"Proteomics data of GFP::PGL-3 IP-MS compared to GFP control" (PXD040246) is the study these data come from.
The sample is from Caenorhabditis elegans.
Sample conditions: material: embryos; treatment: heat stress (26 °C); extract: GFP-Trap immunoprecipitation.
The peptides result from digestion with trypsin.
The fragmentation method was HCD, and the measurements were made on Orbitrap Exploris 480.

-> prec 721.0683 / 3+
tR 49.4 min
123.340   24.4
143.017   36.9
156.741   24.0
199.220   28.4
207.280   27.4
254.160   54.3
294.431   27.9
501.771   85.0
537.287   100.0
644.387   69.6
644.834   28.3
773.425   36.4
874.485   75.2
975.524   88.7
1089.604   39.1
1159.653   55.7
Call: PRPPPVTEQAITTEAELLAK - 90%
PTMs: none
Formula: C96H161N25O31
Calculated mass: 2160.1790 Da
Error: +1.9 ppm
Share of listed intensity explained: 66%
Protein match: Protein unc-119 (unc-119, Q10658)
Location: 22-41
Organism: Caenorhabditis elegans
Residues whose order the peaks leave open: P1-R2, P3-V6, T7-E8, T12-K20
Peak assignments:
y9	975.524
y11	1159.653
b2	254.160
b6	644.387
b8	874.485
b9^2	501.771
b10^2	537.287